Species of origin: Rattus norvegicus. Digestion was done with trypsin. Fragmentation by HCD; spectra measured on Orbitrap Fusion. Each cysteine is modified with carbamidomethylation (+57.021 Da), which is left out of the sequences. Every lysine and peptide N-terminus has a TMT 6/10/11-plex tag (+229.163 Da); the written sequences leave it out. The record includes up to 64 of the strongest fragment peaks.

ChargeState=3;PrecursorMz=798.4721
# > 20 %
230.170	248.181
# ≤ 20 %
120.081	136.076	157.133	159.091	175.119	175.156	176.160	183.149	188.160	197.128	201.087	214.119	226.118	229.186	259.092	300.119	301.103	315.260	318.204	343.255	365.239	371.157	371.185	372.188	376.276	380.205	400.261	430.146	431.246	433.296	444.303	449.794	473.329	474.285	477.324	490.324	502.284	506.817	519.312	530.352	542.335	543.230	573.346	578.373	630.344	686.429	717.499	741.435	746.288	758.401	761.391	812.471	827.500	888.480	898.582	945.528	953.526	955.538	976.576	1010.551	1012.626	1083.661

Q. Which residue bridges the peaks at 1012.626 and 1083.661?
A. Observed difference: 71.035. Matching residue: alanine (A). Residue mass: 71.037.

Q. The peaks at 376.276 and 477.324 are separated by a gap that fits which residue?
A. The interval measures 101.048 and matches threonine (T), residue mass 101.048.

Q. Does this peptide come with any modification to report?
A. No.

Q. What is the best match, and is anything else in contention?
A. TLELLVNAIAINSAYTTK, near certain

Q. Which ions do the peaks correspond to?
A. 136.08 -> imm(Y) | 230.17 -> whole tag | 376.28 -> y1 | 444.30 -> b2 | 477.32 -> y2 | 573.35 -> b3 | 578.37 -> y3 | 686.43 -> b4 | 741.44 -> y4 | 812.47 -> y5 | 898.58 -> b6 | 1012.63 -> b7 | 1083.66 -> b8